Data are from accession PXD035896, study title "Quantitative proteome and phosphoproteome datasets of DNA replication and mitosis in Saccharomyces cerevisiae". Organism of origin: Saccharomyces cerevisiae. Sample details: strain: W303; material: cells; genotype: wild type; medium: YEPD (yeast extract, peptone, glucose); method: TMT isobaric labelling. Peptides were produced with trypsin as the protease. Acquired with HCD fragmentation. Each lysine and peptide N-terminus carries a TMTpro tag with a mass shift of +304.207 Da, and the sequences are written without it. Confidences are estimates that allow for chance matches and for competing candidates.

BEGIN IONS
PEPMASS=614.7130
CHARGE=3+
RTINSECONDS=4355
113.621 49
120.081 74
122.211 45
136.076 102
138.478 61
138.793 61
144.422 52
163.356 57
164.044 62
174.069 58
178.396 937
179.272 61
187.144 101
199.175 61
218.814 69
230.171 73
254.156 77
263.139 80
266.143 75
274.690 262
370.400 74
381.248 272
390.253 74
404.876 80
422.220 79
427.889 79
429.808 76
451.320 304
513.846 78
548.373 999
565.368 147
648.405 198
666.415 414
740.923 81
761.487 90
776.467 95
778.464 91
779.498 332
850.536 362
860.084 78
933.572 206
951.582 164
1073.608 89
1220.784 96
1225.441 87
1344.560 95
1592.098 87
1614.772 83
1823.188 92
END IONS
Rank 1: FLTLATLTEPK
ID confidence: near certain, 99%
PTMs: only the fixed ones | Chemical formula: C74[13C]14H146N14[15N]4O23 | Theoretical neutral mass: 1841.1159 Da | Intensity explained: 49% | Cleavages seen: 8 of 10 | Precursor neutral mass: 1841.117 Da
Marked peaks: 120.081 -> imm. F | 274.690 -> y2++ | 451.320 -> y1+ | 548.373 -> y2+ | 565.368 -> b2+ | 648.405 -> b3-H2O+ | 666.415 -> b3+ | 761.487 -> b4-H2O+ | 778.464 -> y4+ | 779.498 -> b4+ | 850.536 -> b5+ | 933.572 -> b6-H2O+ | 951.582 -> b6+